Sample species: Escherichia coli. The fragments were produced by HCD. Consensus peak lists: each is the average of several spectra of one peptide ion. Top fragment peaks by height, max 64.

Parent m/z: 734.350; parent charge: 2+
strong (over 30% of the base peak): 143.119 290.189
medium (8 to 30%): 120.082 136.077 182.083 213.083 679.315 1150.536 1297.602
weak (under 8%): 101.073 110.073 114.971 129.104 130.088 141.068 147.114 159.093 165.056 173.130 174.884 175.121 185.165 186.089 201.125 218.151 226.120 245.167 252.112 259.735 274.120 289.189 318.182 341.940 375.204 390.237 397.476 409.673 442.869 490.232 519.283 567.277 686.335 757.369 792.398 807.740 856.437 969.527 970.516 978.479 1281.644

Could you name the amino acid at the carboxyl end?
K, that is, lysine.

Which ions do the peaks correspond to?
- 147.11: y1 +K
- 218.15: y2 +A
- 289.19: y3 +A
- 390.24: y4 +T
- 519.28: y5 +E
- 679.32: y6 +C[Carbamidomethyl]
- 792.40: y7 +L
- 978.48: y8 +W
- 1150.54: y10 +GD
- 1297.60: y11 +F
- 318.18: b2 +[Carbamidomethyl]-IF
- 375.20: b3 +G
- 490.23: b4 +D
- 129.10: y1-18
- 130.09: y1-17
- 201.13: y2-17
- 143.12: a1
- 290.19: a2
- 274.12: internal LC[Carbamidomethyl]
- 120.08: immonium F
- 159.09: immonium W

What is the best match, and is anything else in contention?
[Carbamidomethyl]-IFGDWLC[Carbamidomethyl]ETAAK
Confidence in the match: confident, 99%

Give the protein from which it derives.
1-deoxy-D-xylulose-5-phosphate synthase (dxs, P77488), residues 324 to 335.